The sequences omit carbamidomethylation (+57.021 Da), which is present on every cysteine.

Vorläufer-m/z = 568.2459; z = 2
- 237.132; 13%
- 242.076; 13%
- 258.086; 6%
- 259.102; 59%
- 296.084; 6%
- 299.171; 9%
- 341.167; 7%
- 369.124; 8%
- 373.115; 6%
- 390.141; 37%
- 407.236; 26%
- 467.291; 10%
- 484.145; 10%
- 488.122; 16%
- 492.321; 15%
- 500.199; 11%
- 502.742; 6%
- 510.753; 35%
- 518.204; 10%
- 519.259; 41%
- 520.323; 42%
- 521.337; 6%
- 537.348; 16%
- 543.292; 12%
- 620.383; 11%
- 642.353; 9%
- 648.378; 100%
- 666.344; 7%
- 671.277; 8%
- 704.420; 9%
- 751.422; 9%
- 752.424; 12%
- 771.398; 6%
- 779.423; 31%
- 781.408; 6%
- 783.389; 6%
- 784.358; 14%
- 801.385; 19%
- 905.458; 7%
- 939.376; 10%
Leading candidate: HVIGLQMGS(+79.97)N (0.99)
Molecular formula: C44H75N14O17PS
Theoretical neutral mass: 1134.4893 Da
Bonds covered: 5 of 9
Protein: Transgelin (TAGLN, Q01995)
Protein positions: 173-182
Specificity: one end was not made by the enzyme
Residues whose order the peaks leave open: H1-V2, I3-G4, G8-N10
Interpreted peaks: b2 237.132; y3-H3PO4 259.102; internal GLQ 299.171; y4-H3PO4 390.141; b4 407.236; y4 488.122; y5-H3PO4 518.204; precursor-H3PO4++ 519.259; b5 520.323; a6 620.383; b6 648.378; a7 751.422; b7 779.423; y8-H3PO4 801.385; b9-H3PO4 905.458

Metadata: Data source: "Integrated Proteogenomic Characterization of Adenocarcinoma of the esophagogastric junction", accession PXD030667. The specimen is from Homo sapiens. Protease used: trypsin. Instrument | autoflex.